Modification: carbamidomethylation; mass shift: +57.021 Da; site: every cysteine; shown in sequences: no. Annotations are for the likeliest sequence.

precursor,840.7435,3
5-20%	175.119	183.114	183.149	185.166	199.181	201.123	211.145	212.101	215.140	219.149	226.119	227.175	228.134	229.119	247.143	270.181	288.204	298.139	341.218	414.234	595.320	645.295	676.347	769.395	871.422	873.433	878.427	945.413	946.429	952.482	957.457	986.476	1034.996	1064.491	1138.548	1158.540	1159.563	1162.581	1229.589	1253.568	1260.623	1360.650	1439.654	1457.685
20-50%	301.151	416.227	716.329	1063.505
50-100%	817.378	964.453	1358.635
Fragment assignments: 964.453 y9, 1358.635 b12, 817.378 y8, 716.329 y7, 416.227 y4, 301.151 b3, 1063.505 y10, 247.143 internal VF, 219.149 internal VF-CO, 645.295 y6, 946.429 y9-H2O, 1457.685 b13, 175.119 y1, 1229.589 b11, 201.123 internal IS, 414.234 b4, 1162.581 y11, 1158.540 b10, 183.114 internal IS-H2O, 226.119 b2-H2O, 986.476 b18-H2O(2+), 229.119 internal EV
Candidate: (+43.01)-SLGISPFHEFAEVVFTANDSGPR
Confidence: leaning
Precursor neutral mass: 2519.209 Da

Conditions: The origin of the sample is Danio rerio. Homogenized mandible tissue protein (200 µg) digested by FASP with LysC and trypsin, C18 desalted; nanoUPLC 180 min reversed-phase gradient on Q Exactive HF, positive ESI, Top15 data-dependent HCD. Conditions of this sample: material: regenerating mandible tissue. Proteins were digested with trypsin. The mass spectrometer was Q Exactive HF. Charge deconvolution was applied to those fragments whose charge was readable.